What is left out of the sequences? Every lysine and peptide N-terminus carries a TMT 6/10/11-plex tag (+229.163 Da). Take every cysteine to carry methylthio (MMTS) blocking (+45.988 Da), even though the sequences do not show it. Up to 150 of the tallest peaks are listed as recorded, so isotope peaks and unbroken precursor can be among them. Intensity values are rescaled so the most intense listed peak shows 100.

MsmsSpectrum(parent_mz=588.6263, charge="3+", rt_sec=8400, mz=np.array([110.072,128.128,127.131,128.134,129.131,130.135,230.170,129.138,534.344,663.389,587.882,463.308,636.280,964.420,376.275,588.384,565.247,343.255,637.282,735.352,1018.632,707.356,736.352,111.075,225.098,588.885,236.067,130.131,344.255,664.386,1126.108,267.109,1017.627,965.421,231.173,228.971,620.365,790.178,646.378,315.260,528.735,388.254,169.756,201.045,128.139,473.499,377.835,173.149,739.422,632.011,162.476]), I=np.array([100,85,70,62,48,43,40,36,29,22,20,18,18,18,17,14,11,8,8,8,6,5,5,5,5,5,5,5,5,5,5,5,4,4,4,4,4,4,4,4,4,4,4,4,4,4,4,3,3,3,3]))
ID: WCAVNDHEASK
How sure: near certain
Could also be: none in contention
Mods: only the fixed ones | Chemical formula: C70[13C]8H120N18[15N]2O22S2 | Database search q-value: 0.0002
Peak identities:
immonium H: 110.072
immonium H isotope: 111.075
tag reporter: 127.131
tag reporter: 128.128
tag reporter: 128.134
tag reporter: 128.139
tag reporter: 129.131
tag reporter: 129.138
tag reporter: 130.131
tag reporter: 130.135
tag ion: 230.170
tag ion isotope: 231.173
HE internal: 267.109
y1: 376.275
a1: 388.254
y2: 463.308
y3: 534.344
b2: 565.247
b3: 636.280
b3 isotope: 637.282
y4: 663.389
y4 isotope: 664.386
a4: 707.356
b4: 735.352
b4 isotope: 736.352
b6: 964.420
b6 isotope: 965.421

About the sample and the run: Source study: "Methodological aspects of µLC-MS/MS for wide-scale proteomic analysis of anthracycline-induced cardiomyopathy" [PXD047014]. organism=Oryctolagus cuniculus. The sample: strain: New Zealand White; material: left ventricular myocardium; tmt channels: daunorubicin-treated and saline control, 3 animals each. The proteins underwent trypsin digestion. For these measurements the instrument was Q Exactive and fragmentation was done by HCD.